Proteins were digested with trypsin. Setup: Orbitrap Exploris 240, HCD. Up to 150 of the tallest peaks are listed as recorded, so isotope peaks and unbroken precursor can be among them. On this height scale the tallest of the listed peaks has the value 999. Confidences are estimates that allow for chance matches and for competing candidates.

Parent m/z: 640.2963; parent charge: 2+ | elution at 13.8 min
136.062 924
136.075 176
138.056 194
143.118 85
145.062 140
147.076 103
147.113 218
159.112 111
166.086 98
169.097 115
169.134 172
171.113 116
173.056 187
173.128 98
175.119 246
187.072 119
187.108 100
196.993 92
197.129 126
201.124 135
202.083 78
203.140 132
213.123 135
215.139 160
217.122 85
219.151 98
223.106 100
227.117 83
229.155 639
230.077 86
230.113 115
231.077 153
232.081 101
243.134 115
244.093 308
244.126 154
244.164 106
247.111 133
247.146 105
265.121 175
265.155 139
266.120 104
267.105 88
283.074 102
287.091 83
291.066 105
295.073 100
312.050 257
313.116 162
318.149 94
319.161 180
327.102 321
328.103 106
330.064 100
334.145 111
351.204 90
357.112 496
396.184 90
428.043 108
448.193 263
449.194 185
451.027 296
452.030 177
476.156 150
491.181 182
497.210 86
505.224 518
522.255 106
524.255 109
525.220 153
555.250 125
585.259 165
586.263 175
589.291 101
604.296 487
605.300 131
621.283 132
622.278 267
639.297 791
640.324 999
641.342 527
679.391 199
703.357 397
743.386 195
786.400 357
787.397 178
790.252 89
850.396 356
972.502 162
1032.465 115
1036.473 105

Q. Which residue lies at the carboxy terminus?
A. Lysine, symbol K.

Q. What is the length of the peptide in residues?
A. Number of residues: 13.

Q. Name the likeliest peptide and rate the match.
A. GDASVM[Oxidation]VVGEGDK (confidence 99%)

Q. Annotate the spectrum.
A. y_5+ = 505.224, y_6+ = 604.296, y_7+ = 703.357, y_8-CH4SO+ = 786.400, y_8+ = 850.396, b_3+ = 244.093, y_1+ = 147.113, b_2+ = 173.056, y_3+ = 319.161, y_8-CH4SO+ iso1 = 787.397, y_10-CH4SO+ = 972.502, b_4-H2O+ = 313.116, y_2-H2O+ = 244.126, a_2+ = 145.062, y_6+ iso1 = 605.300, internal SVM[Oxidation] = 334.145

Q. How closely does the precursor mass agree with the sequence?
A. Expected m/z 640.2954; deviation +1.5 ppm.